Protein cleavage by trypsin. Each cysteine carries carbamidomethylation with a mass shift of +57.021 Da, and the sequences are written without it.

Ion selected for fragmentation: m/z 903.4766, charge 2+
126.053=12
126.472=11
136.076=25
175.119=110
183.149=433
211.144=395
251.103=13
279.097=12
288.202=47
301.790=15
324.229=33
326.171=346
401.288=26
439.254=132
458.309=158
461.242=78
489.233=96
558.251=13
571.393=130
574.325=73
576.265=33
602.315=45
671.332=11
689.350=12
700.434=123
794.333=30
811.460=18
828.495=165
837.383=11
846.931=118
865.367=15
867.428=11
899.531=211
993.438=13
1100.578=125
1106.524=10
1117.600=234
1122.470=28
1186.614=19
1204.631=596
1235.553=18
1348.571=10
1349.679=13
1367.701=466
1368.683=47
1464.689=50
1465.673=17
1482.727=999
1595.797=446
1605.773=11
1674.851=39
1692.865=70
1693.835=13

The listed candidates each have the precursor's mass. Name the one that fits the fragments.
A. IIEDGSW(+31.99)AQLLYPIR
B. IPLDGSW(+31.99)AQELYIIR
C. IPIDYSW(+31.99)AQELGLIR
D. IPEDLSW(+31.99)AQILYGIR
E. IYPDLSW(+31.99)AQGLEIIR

The answer is C. Totals of matched b and y ions: 4 for A, 11 for B, 22 for C, 6 for D and 14 for E.

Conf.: 90%
Annotated peaks: immonium Y 136.08 | y1 175.12 | a2 183.15 | b2 211.14 | YS internal 251.10 | DY internal 279.10 | y2 288.20 | b3 324.23 | PID internal 326.17 | y3 401.29 | b4 439.25 | y4 458.31 | PIDY internal 489.23 | y5 571.39 | a5 574.33 | PIDYS internal 576.27 | b5 602.32 | b6-18 671.33 | b6 689.35 | y6 700.43 | PIDYSW(+31.99) internal 794.33 | y7-17 811.46 | y7 828.50 | y14^2+ 846.93 | y8 899.53 | y9-17 1100.58 | b9 1106.52 | y9 1117.60 | y10-18 1186.61 | y10 1204.63 | b10 1235.55 | y11-18 1349.68 | y11 1367.70 | y12 1482.73 | y13 1595.80 | y14-18 1674.85 | y14 1692.87